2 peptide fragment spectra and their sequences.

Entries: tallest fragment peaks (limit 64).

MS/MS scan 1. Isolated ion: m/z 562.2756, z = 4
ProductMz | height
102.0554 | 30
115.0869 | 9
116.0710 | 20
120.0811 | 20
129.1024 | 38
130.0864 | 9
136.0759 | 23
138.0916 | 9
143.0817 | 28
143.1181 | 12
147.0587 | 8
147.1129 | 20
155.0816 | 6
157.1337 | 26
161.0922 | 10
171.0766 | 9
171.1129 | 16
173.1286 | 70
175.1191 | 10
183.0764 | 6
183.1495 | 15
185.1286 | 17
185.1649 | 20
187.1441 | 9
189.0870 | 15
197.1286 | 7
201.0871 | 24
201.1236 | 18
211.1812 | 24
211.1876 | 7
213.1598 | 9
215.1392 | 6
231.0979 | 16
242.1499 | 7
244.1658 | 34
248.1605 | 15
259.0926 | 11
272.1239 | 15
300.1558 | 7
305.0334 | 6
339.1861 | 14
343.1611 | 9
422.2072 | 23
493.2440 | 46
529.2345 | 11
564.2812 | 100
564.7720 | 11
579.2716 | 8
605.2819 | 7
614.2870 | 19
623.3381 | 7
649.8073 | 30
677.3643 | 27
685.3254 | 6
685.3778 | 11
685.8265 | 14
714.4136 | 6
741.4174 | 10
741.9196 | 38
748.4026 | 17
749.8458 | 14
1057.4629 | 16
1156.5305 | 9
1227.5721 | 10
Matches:
1. STEINHDM[+15.9949]LVAAAEAIAAC[+71.0371]TK (prob. 90%)
Protein: NAD-dependent malic enzyme 1 (mleA, P54572)
Identified fragments:
ion	m/z
Imm-E	102.06
y2-NH3 2+	116.07
y1-H2O	129.10
y1-NH3	130.09
y1	147.11
a2	161.09
b2-H2O	171.08
b2	189.09
int VAA	242.15
y2	248.16
int AAE	272.12
y6 2+	339.19
int AAAE	343.16
y3	422.21
y4	493.24
b9 2+	529.23
y5	564.28
b11-H2O 2+	605.28
b11 2+	614.29
b12 2+	649.81
y6	677.36
b13 2+	685.33
y7	748.40
b14 2+	749.85
b9	1057.46
b10	1156.53
b11	1227.57

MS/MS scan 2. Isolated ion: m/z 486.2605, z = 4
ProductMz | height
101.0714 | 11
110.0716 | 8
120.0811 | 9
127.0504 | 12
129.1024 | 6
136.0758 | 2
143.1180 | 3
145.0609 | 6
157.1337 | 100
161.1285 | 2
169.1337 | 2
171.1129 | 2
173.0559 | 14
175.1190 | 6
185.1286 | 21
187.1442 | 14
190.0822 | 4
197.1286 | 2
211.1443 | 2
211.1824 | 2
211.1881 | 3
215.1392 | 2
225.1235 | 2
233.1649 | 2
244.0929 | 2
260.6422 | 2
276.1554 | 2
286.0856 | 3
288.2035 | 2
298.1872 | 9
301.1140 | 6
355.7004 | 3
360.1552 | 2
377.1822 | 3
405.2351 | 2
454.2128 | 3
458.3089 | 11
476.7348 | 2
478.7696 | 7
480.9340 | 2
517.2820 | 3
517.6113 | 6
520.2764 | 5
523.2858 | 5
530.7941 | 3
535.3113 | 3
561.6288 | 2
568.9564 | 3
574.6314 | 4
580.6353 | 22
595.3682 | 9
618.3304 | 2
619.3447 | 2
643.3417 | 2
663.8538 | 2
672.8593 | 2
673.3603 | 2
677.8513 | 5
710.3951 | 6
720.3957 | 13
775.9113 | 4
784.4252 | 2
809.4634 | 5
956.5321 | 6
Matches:
1. AIGDQLTC[+71.0371]IFVDHGLLR (prob. 90%)
Protein: GMP synthase [glutamine-hydrolyzing] (guaA, P29727)
Identified fragments:
ion	m/z
Imm-Q	101.07
Imm-H	110.07
Imm-F	120.08
int IG-CO	143.12
int GD-CO	145.06
a2	157.13
int IG	171.11
int GD	173.06
y1	175.12
b2	185.13
int LT-CO	187.14
int LT-H2O	197.13
int LT	215.14
int DQ	244.09
y2	288.20
y5 2+	298.19
int GDQ	301.11
y6 2+	355.70
y7 2+	405.24
y4	458.31
y8 2+	478.77
y9 2+	535.31
y5	595.37
y11-H2O 2+	663.85
y11 2+	672.86
y11 2+ iso1	673.36
y6	710.40
y12-H2O 2+	720.40
y13-H2O 2+	784.43
y7	809.46
y8	956.53

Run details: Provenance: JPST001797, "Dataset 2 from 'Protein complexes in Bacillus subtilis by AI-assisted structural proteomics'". Biological source: Bacillus subtilis subsp. subtilis str. 168. In-cell DSSO crosslinking, lysis, insoluble debris fraction, tryptic digestion, SCX enrichment/fractionation then peptide SEC; LC-MS/MS on Q Exactive HF with Ultimate 3000 UHPLC. Conditions of this sample: strain: 168; material: cell debris (insoluble fraction); treatment: in-cell crosslinking with DSSO; fraction: SCX 4, SEC 8. The digestion used trypsin. MS/MS acquired on Q Exactive HF.